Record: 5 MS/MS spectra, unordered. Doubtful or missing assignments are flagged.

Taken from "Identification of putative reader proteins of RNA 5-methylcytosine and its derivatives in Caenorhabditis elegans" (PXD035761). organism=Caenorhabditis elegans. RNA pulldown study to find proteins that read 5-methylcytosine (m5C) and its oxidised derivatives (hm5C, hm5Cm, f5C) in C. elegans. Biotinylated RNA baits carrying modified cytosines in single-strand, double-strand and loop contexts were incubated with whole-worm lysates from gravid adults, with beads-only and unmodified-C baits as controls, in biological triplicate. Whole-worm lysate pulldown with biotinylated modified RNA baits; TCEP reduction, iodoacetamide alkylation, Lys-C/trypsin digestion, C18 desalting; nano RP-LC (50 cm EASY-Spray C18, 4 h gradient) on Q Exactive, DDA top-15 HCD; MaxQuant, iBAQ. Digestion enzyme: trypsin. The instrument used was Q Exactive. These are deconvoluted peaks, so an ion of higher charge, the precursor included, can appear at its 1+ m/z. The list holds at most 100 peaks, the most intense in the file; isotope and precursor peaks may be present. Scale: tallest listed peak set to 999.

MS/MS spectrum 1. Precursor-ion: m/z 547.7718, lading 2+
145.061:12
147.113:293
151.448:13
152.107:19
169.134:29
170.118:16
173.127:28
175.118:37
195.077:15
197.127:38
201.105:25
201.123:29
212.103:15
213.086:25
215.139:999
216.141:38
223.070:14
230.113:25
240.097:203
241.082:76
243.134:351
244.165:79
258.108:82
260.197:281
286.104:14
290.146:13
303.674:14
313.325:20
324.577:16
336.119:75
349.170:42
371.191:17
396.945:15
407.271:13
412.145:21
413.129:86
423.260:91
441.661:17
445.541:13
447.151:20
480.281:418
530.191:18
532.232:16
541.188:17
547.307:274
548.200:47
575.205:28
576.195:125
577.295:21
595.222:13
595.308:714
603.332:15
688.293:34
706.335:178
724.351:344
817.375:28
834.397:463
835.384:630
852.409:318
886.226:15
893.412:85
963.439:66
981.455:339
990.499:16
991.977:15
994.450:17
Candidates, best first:
- LEQEN[+0.9840]GYLK, 0.99
Mods: deamidation on N5; Cleavages seen: 8 of 8; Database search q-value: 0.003; From protein: AMPK1_CBM domain-containing protein (CELE_F46H5.7, H2L049); Protein positions: 339-347; Precursor neutral mass: 1093.529 Da
Annotation:
m/z 147.113: y1
m/z 215.139: a2
m/z 216.141: a2 isotope
m/z 230.113: internal EQ-CO
m/z 240.097: internal EQ-H2O
m/z 243.134: b2
m/z 258.108: internal EQ
m/z 260.197: y2
m/z 336.119: internal N[+0.9840]GY
m/z 371.191: b3
m/z 423.260: y3
m/z 480.281: y4
m/z 595.308: y5
m/z 706.335: y6-H2O
m/z 724.351: y6
m/z 834.397: y7-H2O
m/z 835.384: y7-NH3
m/z 852.409: y7
m/z 963.439: y8-H2O
m/z 981.455: y8

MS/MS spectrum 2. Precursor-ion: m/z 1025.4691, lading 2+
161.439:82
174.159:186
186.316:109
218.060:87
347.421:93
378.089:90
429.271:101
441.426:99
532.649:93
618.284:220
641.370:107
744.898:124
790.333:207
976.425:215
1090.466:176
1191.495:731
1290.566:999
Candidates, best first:
- VVGC[+57.0215]SSAVVTNWGN[+0.9840]EEQGR, 0.85
- none of these, 0.15
Mods: carbamidomethylation on C4 and deamidation on N14; Cleavages seen: 6 of 18; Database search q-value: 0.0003; From protein: Small ribosomal subunit protein eS12 (rps-12, P49196); Protein positions: 111-129; Precursor neutral mass: 2048.924 Da
Annotation:
m/z 218.060: internal GC[+57.0215]
m/z 618.284: y5
m/z 790.333: y7
m/z 976.425: y8
m/z 1090.466: y9
m/z 1191.495: y10
m/z 1290.566: y11

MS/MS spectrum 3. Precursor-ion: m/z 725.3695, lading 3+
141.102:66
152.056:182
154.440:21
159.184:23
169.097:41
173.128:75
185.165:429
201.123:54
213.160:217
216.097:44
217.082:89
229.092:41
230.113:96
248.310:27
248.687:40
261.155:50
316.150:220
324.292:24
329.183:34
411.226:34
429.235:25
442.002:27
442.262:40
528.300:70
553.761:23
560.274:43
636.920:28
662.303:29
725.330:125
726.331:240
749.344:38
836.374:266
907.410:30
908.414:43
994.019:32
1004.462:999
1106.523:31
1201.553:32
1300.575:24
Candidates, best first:
- LVSEVVTQVNTPASSGNTENK, 0.90
Mods: none; Cleavages seen: 9 of 20; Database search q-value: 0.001; From protein: 26S proteasome non-ATPase regulatory subunit 1 (rpn-2, Q18115); Protein positions: 933-953; Precursor neutral mass: 2173.087 Da
Annotation:
m/z 141.102: internal PA-CO
m/z 169.097: internal PA
m/z 173.128: internal VT-CO
m/z 185.165: a2
m/z 201.123: internal VT
m/z 213.160: b2
m/z 216.097: internal NT
m/z 217.082: internal SE
m/z 230.113: internal TQ
m/z 261.155: y2
m/z 316.150: internal VSE
m/z 329.183: internal VTQ
m/z 411.226: b4-H2O
m/z 429.235: b4
m/z 528.300: b5
m/z 662.303: y6
m/z 749.344: y7
m/z 836.374: y8
m/z 907.410: y9
m/z 1004.462: y10
m/z 1201.553: y12-H2O

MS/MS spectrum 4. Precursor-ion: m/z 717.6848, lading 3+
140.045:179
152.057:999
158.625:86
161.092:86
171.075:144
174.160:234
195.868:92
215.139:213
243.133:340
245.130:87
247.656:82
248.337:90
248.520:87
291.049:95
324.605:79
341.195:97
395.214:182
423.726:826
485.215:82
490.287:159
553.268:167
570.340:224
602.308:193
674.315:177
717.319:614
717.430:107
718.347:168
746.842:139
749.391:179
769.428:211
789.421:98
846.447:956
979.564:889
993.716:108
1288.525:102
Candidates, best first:
- TSSPFIEEGPPYPPVPDH[+57.0215]K, 0.40
- none of these, 0.60
Precursor neutral mass: 2150.033 Da
Annotation:
m/z 161.092: a2
m/z 171.075: b2-H2O
m/z 341.195: y2
m/z 423.726: y7++
m/z 553.268: y4
m/z 602.308: y10++
m/z 749.391: y6
m/z 846.447: y7

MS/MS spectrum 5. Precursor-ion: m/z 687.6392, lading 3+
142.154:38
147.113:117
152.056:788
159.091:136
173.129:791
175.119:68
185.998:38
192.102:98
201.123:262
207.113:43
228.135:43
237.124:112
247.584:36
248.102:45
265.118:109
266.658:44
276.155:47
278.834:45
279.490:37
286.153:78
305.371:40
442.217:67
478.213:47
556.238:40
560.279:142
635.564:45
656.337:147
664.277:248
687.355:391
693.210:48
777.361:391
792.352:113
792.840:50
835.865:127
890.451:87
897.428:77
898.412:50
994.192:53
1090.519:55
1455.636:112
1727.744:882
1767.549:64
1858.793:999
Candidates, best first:
- SLMGSGAFSTVSDDDEERR with an M+2 precursor, 0.80
- none of these, 0.20
Precursor neutral mass: 2059.896 Da (M+2 peak)
Annotation:
m/z 173.129: a2
m/z 175.119: y1
m/z 201.123: b2
m/z 286.153: y4-H2O++
m/z 792.352: y14++
m/z 835.865: y15++
m/z 1455.636: y12
m/z 1727.744: y16
m/z 1858.793: y17